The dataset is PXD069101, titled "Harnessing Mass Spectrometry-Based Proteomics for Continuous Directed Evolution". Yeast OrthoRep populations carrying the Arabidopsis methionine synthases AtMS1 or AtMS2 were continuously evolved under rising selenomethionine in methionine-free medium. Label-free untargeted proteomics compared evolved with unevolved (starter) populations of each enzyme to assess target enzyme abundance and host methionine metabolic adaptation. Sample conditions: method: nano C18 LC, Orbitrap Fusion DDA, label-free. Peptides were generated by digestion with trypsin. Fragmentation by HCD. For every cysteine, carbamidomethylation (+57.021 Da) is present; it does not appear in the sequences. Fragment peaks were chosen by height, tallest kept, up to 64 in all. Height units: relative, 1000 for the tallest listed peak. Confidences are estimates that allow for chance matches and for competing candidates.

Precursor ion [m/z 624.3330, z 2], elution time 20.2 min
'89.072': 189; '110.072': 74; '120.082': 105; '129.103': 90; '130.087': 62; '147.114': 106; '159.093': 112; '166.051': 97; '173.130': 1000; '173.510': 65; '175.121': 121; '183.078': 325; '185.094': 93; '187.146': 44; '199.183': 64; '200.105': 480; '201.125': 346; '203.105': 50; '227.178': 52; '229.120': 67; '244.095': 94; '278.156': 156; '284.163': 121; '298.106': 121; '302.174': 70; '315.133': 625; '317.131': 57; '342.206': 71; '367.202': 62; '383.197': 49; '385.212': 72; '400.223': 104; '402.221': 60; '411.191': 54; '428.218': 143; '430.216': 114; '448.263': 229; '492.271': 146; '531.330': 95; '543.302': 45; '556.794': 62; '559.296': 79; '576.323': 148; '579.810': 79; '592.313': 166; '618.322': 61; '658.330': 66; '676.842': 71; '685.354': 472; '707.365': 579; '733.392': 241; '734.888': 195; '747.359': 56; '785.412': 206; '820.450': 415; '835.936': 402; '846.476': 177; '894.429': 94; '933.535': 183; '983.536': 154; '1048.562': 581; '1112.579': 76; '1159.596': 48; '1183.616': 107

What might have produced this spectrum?
1. AQDLIMQGIMK | 99%

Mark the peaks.
129.103 → y1-H2O
130.087 → y1-NH3
147.114 → y1
183.078 → b2-NH3
199.183 → int(LI-CO)
200.105 → b2
201.125 → int(DL-CO)
227.178 → int(LI)
229.120 → int(DL)
244.095 → int(QD)
278.156 → y2
298.106 → b3-NH3
315.133 → b3
317.131 → int(MQG)
342.206 → int(DLI)
400.223 → a4
411.191 → b4-NH3
428.218 → b4
430.216 → int(IMQG)
448.263 → y4
559.296 → y5-NH3
576.323 → y5
579.810 → y10-H2O++
707.365 → y6
820.450 → y7
933.535 → y8
1048.562 → y9
1159.596 → y10-NH3

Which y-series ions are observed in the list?
y1, y2, y4, y5, y6, y7, y8 and y9.

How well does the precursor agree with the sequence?
Calculation gives m/z 624.3280, hence an error of +8.1 ppm.

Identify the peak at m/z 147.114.
m/z 147.114 is y1: the last residue (K), charge 1+.